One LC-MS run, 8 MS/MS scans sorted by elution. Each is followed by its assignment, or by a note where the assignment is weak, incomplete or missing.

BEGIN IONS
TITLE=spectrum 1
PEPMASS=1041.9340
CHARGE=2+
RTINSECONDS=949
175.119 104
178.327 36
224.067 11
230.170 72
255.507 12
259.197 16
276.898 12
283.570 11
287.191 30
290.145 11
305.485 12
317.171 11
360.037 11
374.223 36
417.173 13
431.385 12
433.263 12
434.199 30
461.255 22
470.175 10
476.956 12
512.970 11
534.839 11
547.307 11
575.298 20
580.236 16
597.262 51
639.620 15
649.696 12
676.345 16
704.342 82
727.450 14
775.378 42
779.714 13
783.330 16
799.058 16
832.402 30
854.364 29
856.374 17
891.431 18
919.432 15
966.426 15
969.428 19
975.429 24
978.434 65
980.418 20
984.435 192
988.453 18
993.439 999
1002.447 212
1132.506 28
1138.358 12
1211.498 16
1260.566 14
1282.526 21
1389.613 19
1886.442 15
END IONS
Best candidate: [+229.1629]-GSSGGQAGSS[+79.9663]GSAGQYGSDR at M+1
Confidence in the match: speculative, 30%
Other possibilities: [+229.1629]-GSSGGQAGS[+79.9663]SGSAGQYGSDR at M+1, speculative, 25%; [+229.1629]-GSSGGQAGSSGS[+79.9663]AGQYGSDR at M+1, speculative, 20%; [+229.1629]-GSS[+79.9663]GGQ[+0.9840]AGSSGSAGQYGSDR, speculative, 10%
Protein: Myozenin-1 (Myoz1, Q9JK37)
Labelled peaks (first sequence):
- 175.119: y1
- 290.145: y2
- 434.199: y4
- 597.262: y5
- 287.191: b1
- 374.223: b2
- 461.255: b3
- 575.298: b5
- 417.173: y4-NH3
- 580.236: y5-NH3
- 1211.498: b12-H2O
- 1282.526: b13-H2O
- 259.197: a1
- 433.263: a3
- 547.307: a5
- 230.170: tag ion

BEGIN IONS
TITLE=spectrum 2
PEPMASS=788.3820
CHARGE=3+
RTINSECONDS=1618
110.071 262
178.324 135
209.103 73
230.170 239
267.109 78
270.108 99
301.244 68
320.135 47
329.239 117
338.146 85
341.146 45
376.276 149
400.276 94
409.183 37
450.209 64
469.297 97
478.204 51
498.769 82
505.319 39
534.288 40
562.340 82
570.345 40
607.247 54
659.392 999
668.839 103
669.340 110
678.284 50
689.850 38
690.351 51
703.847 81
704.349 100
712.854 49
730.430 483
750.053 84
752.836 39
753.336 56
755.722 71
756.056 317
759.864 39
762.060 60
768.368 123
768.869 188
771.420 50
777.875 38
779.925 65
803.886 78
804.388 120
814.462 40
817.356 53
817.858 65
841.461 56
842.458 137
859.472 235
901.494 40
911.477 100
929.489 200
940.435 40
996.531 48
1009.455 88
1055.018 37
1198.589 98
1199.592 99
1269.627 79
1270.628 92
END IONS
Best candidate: [+229.1629]-VAST[+79.9663]GSGASPGDAHQ[+0.9840]APGEK[+229.1629]
Confidence in the match: good, 90%
Other possibilities: none
Elemental formula: C90[13C]8H158N25[15N]2O38P
Error: +1.4 ppm
Intensity explained: 82%
Protein: Synemin (Synm, Q70IV5)
Labelled peaks:
- 376.276: y1
- 505.319: y2
- 562.340: y3
- 659.392: y4
- 730.430: y5
- 859.472: y6
- 996.531: y7
- 498.769: y7²⁺
- 534.288: y8²⁺
- 668.839: y11²⁺
- 329.239: b1
- 400.276: b2
- 940.435: b8
- 752.836: b14²⁺
- 817.356: b15²⁺
- 841.461: y6-H2O
- 469.297: b3-H2O
- 570.345: b4-H3PO4
- 771.420: b7-H3PO4
- 842.458: b8-H3PO4
- 929.489: b9-H3PO4
- 1009.455: b9-H2O
- 1198.589: b12-H3PO4
- 1269.627: b13-H3PO4
- 703.847: b14-H3PO4²⁺
- 768.368: b15-H3PO4²⁺
- 803.886: b16-H3PO4²⁺
- 301.244: a1
- 755.722: p-H3PO4³⁺
- 209.103: internal AH
- 267.109: internal HQ[+0.9840]
- 270.108: internal PGD
- 338.146: internal AHQ[+0.9840]
- 341.146: internal PGDA
- 409.183: internal AHQ[+0.9840]A
- 478.204: internal PGDAH
- 607.247: internal PGDAHQ[+0.9840]
- 110.071: H immonium
- 230.170: tag ion
- 669.340: y11²⁺ M+1
- 704.349: b14-H3PO4²⁺ M+1
- 753.336: b14²⁺ M+1
- 768.869: b15-H3PO4²⁺ M+1
- 804.388: b16-H3PO4²⁺ M+1
- 817.858: b15²⁺ M+1
- 1199.592: b12-H3PO4 M+1
- 1270.628: b13-H3PO4 M+1

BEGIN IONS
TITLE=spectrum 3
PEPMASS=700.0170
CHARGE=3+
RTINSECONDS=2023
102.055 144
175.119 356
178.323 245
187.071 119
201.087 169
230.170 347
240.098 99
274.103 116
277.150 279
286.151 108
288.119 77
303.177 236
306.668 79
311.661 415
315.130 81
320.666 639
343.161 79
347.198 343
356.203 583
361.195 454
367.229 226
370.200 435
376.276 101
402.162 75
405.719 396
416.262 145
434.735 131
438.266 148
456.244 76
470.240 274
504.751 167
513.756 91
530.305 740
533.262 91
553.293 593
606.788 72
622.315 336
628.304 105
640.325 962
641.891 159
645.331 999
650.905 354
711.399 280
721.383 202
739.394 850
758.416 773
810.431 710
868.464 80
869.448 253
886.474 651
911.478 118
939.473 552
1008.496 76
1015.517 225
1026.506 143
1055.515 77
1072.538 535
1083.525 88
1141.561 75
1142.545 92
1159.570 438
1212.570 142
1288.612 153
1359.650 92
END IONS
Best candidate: [+229.1629]-HADSVAESGEQIDNLQR
Confidence in the match: fair, 75%
Other possibilities: none
Labelled peaks:
- 175.119: y1
- 303.177: y2
- 416.262: y3
- 530.305: y4
- 645.331: y5
- 758.416: y6
- 886.474: y7
- 1015.517: y8
- 1072.538: y9
- 1159.570: y10
- 1288.612: y11
- 1359.650: y12
- 367.229: b1
- 438.266: b2
- 553.293: b3
- 277.150: b3²⁺
- 640.325: b4
- 320.666: b4²⁺
- 739.394: b5
- 370.200: b5²⁺
- 810.431: b6
- 405.719: b6²⁺
- 939.473: b7
- 470.240: b7²⁺
- 1026.506: b8
- 513.756: b8²⁺
- 1083.525: b9
- 1212.570: b10
- 606.788: b10²⁺
- 286.151: y2-NH3
- 628.304: y5-NH3
- 868.464: y7-H2O
- 869.448: y7-NH3
- 434.735: y7-H2O²⁺
- 1055.515: y9-NH3
- 1141.561: y10-H2O
- 1142.545: y10-NH3
- 622.315: b4-H2O
- 311.661: b4-H2O²⁺
- 721.383: b5-H2O
- 361.195: b5-H2O²⁺
- 1008.496: b8-H2O
- 504.751: b8-H2O²⁺
- 533.262: b9-H2O²⁺
- 711.399: a5
- 911.478: a7
- 187.071: internal AD
- 201.087: internal AE
- 274.103: internal ADS
- 288.119: internal AES
- 315.130: internal GEQ
- 343.161: internal IDN
- 402.162: internal SGEQ
- 456.244: internal IDNL
- 102.055: E immonium
- 230.170: tag ion

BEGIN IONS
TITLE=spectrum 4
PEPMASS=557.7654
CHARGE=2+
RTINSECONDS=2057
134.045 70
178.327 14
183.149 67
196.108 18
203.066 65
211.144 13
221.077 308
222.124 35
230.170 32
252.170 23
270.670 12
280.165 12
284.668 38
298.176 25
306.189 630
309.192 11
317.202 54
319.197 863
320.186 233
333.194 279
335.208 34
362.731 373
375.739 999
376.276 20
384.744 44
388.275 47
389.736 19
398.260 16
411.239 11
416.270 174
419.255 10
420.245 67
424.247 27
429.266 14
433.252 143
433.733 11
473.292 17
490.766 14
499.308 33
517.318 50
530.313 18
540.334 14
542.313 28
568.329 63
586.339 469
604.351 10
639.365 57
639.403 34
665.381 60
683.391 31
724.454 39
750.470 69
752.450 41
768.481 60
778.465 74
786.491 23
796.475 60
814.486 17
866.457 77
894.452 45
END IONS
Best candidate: [+229.1629]-SVTS[+79.9663]PISD
Confidence in the match: firm, 98%
Other possibilities: none
Elemental formula: C41[13C]4H77N9[15N]O20P
Error: +0.4 ppm
Intensity explained: 25%
Protein: Synaptopodin-2 (Synpo2, Q91YE8)
Labelled peaks:
- 134.045: y1
- 221.077: y2
- 317.202: b1
- 416.270: b2
- 517.318: b3
- 894.452: b6
- 203.066: y2-H2O
- 398.260: b2-H2O
- 499.308: b3-H2O
- 586.339: b4-H3PO4
- 683.391: b5-H3PO4
- 796.475: b6-H3PO4
- 388.275: a2
- 866.457: a6
- 280.165: internal PIS-H2O
- 298.176: internal PIS
- 230.170: tag ion

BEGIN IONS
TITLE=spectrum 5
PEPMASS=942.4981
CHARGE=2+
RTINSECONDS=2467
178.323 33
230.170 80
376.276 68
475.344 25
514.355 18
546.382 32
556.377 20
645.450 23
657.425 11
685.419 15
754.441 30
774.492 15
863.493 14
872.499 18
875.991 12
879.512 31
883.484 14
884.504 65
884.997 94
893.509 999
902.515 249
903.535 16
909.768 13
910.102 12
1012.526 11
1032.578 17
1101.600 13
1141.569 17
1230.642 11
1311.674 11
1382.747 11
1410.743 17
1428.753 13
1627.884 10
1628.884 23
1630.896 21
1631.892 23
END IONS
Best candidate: [+229.1629]-LGRES[+79.9663]EEEVAVK[+229.1629]
Confidence in the match: firm, 99%
Other possibilities: none
Elemental formula: C72[13C]8H137N18[15N]2O29P
Error: +0.5 ppm
Intensity explained: 69%
Protein: Histidine-rich calcium-binding protein (Hrc, Q9WVE4)
Labelled peaks:
- 376.276: y1
- 475.344: y2
- 546.382: y3
- 645.450: y4
- 774.492: y5
- 903.535: y6
- 1032.578: y7
- 556.377: b3
- 685.419: b4
- 1101.600: y8-H3PO4
- 1230.642: y9-H3PO4
- 754.441: b5-H3PO4
- 883.484: b6-H3PO4
- 1012.526: b7-H3PO4
- 1141.569: b8-H3PO4
- 1311.674: b10-H3PO4
- 1410.743: b11-H3PO4
- 657.425: a4
- 893.509: p-H3PO4²⁺
- 230.170: tag ion

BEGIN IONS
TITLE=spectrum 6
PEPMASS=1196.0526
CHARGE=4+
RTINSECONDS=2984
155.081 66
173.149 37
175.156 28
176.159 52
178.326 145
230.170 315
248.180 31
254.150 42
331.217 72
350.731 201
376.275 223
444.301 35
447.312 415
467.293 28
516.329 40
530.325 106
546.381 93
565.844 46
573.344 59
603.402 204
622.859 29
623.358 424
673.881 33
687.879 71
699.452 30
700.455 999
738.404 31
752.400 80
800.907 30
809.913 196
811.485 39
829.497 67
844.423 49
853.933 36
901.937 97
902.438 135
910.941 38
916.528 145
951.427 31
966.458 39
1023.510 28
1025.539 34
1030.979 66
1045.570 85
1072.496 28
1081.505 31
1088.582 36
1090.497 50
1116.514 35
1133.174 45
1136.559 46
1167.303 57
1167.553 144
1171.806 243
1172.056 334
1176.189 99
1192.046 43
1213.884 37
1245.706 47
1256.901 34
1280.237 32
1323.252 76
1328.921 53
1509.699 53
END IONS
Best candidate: [+229.1629]-TLQ[+0.9840]K[+229.1629]EADEEDS[+79.9663]DEETSYPERSEQEEELESEPGVAK[+229.1629]
Confidence in the match: good, 90%
Other possibilities: none
Elemental formula: C188[13C]12H314N44[15N]3O85P
Error: +1.4 ppm
Intensity explained: 69%
Protein: Mitochondrial transcription rescue factor 1 (Mtres1, Q9CQF4)
Labelled peaks:
- 376.275: y1
- 447.312: y2
- 546.381: y3
- 603.402: y4
- 700.455: y5
- 350.731: y5²⁺
- 829.497: y6
- 916.528: y7
- 1045.570: y8
- 901.937: y14²⁺
- 1023.510: y16²⁺
- 1136.559: y18²⁺
- 331.217: b1
- 444.301: b2
- 573.344: b3
- 530.325: b5²⁺
- 565.844: b6²⁺
- 1245.706: b7
- 623.358: b7²⁺
- 687.879: b8²⁺
- 752.400: b9²⁺
- 809.913: b10²⁺
- 811.485: y6-H2O
- 800.907: b10-H2O²⁺
- 844.423: b11-H3PO4²⁺
- 966.458: b13-H3PO4²⁺
- 1030.979: b14-H3PO4²⁺
- 1081.505: b15-H3PO4²⁺
- 155.081: internal PG
- 254.150: internal PGV
- 230.170: tag ion
- 902.438: y14²⁺ M+1

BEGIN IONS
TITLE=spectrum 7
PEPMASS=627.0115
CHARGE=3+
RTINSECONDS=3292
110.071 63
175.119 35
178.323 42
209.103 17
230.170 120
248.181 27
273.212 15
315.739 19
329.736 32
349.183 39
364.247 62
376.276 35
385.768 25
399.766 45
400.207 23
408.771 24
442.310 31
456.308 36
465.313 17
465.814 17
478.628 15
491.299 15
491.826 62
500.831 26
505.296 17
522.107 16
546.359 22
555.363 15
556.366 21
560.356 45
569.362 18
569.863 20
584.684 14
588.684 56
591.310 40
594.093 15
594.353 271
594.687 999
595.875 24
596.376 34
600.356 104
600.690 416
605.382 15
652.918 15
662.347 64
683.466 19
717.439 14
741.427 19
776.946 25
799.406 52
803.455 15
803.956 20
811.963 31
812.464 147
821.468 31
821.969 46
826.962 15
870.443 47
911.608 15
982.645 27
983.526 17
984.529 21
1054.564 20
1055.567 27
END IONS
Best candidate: not identified

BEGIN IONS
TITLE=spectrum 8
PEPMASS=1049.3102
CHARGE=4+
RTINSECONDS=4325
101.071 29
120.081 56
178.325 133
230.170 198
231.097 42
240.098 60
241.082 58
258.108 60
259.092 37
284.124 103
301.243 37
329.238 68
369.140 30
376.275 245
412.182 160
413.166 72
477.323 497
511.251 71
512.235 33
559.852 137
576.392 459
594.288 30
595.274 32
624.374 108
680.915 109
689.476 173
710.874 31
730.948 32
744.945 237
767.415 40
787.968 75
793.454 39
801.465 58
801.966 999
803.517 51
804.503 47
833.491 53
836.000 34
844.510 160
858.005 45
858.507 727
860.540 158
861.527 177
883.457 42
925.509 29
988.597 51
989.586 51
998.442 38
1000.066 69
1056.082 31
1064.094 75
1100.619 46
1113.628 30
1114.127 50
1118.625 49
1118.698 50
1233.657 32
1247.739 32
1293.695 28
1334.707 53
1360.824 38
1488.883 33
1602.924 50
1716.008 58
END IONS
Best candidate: [+229.1629]-VFLK[+229.1629]GDELQNIPGEQVTEEQFTDEQGN[+0.9840]IVTK[+229.1629]
Confidence in the match: tentative, 55%
Other possibilities: [+229.1629]-VFLK[+229.1629]GDELQNIPGEQVTEEQFTDEQ[+0.9840]GNIVTK[+229.1629], speculative, 35%
Protein: Isoform Mu7 of Ankyrin-1 (Ank1, Q02357-7)
Labelled peaks (first sequence):
- 376.275: y1
- 477.323: y2
- 576.392: y3
- 689.476: y4
- 804.503: y5
- 861.527: y6
- 989.586: y7
- 1118.625: y8
- 1233.657: y9
- 1334.707: y10
- 329.238: b1
- 1118.698: b6
- 559.852: b6²⁺
- 1247.739: b7
- 624.374: b7²⁺
- 1360.824: b8
- 680.915: b8²⁺
- 1488.883: b9
- 744.945: b9²⁺
- 1602.924: b10
- 801.966: b10²⁺
- 1716.008: b11
- 858.507: b11²⁺
- 1000.066: b14²⁺
- 1064.094: b15²⁺
- 1113.628: b16²⁺
- 1100.619: y8-H2O
- 793.454: b10-NH3²⁺
- 301.243: a1
- 231.097: internal TE
- 240.098: internal EQ-H2O
- 241.082: internal EE-H2O
- 258.108: internal EQ
- 259.092: internal EE
- 284.124: internal PGE
- 412.182: internal PGEQ
- 511.251: internal PGEQV
- 101.071: Q immonium
- 120.081: F immonium
- 230.170: tag ion
- 1114.127: b16²⁺ M+1

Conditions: Material from Mus musculus was analysed. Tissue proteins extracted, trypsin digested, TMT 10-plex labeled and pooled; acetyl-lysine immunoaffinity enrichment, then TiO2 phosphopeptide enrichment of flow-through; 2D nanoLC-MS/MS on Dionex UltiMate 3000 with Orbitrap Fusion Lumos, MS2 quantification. The sample: strain: C57BL/6J; material: quadriceps muscle; extract: TiO2 phosphopeptide enrichment (acetyl-lysine flow-through); sex: male; mixed groups: young, aged, aged + Corylin, pooled reference. Digest: trypsin. What were the spectra measured on? Orbitrap Fusion Lumos.